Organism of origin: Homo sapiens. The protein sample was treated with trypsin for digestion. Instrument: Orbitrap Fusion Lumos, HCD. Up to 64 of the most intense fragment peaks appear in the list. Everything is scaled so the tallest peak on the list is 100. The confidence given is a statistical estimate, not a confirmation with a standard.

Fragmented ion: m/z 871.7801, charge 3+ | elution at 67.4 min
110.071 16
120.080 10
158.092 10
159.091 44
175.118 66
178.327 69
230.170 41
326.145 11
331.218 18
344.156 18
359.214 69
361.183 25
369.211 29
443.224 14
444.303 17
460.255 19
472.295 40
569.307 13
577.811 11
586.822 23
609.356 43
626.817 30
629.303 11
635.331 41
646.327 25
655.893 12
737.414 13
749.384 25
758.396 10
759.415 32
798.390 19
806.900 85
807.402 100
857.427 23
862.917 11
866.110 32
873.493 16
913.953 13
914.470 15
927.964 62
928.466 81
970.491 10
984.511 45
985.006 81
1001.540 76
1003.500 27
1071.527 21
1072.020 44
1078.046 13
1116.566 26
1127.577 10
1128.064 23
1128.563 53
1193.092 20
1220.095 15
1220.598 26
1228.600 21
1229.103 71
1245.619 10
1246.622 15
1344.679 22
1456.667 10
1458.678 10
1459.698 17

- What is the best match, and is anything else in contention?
  [+229.1629]-EIHQFNRDVEDEILWVGER
Confidence: firm, 99%

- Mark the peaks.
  {"807.402": "b11^2+ isotope", "806.900": "b11^2+", "985.006": "b14^2+ isotope", "928.466": "b13^2+ isotope", "1001.540": "y8", "359.214": "b1", "175.118": "y1", "927.964": "b13^2+", "1128.563": "y18^2+ isotope", "984.511": "b14^2+", "1072.020": "y17^2+ isotope", "159.091": "imm(W)", "609.356": "b3", "230.170": "tag ion", "635.331": "b8^2+", "472.295": "b2", "759.415": "y6", "866.110": "precursor-NH3^3+", "626.817": "b8-NH3^2+", "369.211": "b4^2+", "1220.598": "b18^2+ isotope", "1116.566": "y9", "646.327": "y5", "361.183": "y3", "749.384": "b10^2+", "1128.064": "y18^2+", "1344.679": "y11", "1071.527": "y17^2+", "1228.600": "y10-NH3", "460.255": "y4", "798.390": "b11-NH3^2+", "344.156": "y3-NH3", "331.218": "a1", "1459.698": "y12", "444.303": "a2", "110.071": "imm(H)", "1246.622": "y10 isotope", "1220.095": "b18^2+", "443.224": "y4-NH3", "569.307": "b7-NH3^2+", "737.414": "b4", "629.303": "y5-NH3", "577.811": "b7^2+", "862.917": "b12-NH3^2+", "158.092": "y1-NH3", "1245.619": "y10", "120.080": "imm(F)"}